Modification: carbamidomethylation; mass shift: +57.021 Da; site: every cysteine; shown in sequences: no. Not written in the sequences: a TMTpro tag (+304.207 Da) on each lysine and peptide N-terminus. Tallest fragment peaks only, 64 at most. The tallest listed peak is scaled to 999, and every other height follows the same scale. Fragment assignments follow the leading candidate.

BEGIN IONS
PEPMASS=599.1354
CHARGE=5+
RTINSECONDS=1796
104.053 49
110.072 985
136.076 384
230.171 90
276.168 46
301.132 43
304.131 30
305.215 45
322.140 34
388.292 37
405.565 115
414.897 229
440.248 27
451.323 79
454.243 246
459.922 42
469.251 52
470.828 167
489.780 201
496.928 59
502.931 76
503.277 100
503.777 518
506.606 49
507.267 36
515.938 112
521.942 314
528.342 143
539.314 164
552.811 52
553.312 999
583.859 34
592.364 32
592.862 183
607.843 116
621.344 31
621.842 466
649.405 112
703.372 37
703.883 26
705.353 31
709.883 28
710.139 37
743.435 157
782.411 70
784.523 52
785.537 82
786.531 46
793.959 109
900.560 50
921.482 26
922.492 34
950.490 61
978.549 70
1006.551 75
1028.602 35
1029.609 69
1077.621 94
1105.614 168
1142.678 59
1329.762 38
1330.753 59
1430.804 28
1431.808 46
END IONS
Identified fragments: [(451.32, "y1 +K"), (470.83, "y3^2 +GK"), (528.34, "y4^2 +D"), (592.86, "y5^2 +E"), (649.41, "y6^2 +L"), (743.44, "y8^2 +GM"), (793.96, "y9^2 +T"), (454.24, "b5^2"), (1006.55, "b6 +V"), (503.78, "b6^2"), (1105.61, "b7 +V"), (553.31, "b7^2"), (621.84, "b8^2 +H"), (414.90, "b8^3"), (703.37, "b9^2 +Y"), (469.25, "b9^3"), (502.93, "b10^3 +T"), (782.41, "b11^2 +G"), (521.94, "b11^3"), (583.86, "y5-H2O^2"), (978.55, "a6"), (1077.62, "a7"), (301.13, "internal-HY"), (304.13, "internal-YTG-H2O"), (322.14, "internal-YTG"), (104.05, "immonium M"), (110.07, "immonium H"), (136.08, "immonium Y"), (305.22, "whole tag")]
Potential peptides:
1. RGQTCVVHYTGMLEDGKK, very strong
Modified residues: only the fixed ones; Molecular formula: C111[13C]21H218N30[15N]6O37S2; Monoisotopic mass: 2990.6252 Da; Precursor mass error: +5.2 ppm; Cleavages seen: 12 of 17; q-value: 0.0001; Protein: Peptidyl-prolyl cis-trans isomerase FKBP1A (Fkbp1a, P26883); Precursor neutral mass: 2990.641 Da; Residues the ladder does not order: R1-C5, G16-K17

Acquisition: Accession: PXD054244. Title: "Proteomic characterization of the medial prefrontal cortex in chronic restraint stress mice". Source species: Mus musculus. enzyme=trypsin. The instrument used was Orbitrap Fusion Lumos.